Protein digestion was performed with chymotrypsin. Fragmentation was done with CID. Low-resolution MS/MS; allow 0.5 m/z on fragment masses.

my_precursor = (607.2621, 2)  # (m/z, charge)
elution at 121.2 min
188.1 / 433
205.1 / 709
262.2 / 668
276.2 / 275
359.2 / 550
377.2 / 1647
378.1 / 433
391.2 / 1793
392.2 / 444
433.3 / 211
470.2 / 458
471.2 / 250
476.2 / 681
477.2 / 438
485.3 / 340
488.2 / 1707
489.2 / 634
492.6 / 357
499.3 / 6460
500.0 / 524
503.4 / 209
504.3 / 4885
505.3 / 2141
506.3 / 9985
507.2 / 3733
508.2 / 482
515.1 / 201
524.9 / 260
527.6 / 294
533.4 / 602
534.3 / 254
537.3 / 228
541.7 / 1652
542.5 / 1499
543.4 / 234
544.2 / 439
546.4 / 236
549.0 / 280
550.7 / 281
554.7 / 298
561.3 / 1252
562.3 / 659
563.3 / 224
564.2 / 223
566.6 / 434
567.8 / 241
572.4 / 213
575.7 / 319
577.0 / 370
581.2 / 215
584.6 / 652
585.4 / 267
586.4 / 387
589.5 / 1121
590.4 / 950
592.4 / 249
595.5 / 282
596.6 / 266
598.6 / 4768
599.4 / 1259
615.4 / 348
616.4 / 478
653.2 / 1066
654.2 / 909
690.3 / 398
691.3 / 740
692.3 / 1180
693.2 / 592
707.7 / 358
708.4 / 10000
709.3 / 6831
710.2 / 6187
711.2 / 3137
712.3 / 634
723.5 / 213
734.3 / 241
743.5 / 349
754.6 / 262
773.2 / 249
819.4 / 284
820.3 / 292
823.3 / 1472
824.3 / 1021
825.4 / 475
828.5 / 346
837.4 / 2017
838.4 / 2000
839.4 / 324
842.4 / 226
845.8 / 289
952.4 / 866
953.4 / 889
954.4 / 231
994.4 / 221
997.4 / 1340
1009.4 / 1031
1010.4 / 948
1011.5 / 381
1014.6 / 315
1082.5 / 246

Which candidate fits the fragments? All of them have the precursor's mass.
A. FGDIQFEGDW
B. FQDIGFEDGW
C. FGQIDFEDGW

B

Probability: 99%
Fragment annotation:
708.4,b(6)
506.3,y(4)
710.2,y(6)
504.3,b(4)
598.6,p-H2O 2+
507.2,y(4) M+1
711.2,y(6) M+1
505.3,b(4) M+1
837.4,b(7)
391.2,b(3)
488.2,y(4)-H2O
377.2,y(3)
823.3,y(7)
561.3,b(5)
692.3,y(6)-H2O
653.2,y(5)
1009.4,b(9)
952.4,b(8)
691.3,b(6)-NH3
205.1,y(1)
476.2,a(4)
262.2,y(2)
693.2,y(6)-H2O M+1
359.2,y(3)-H2O
392.2,b(3) M+1
544.2,b(5)-NH3
378.1,y(3) M+1
690.3,b(6)-H2O
820.3,b(7)-NH3
819.4,b(7)-H2O
276.2,b(2)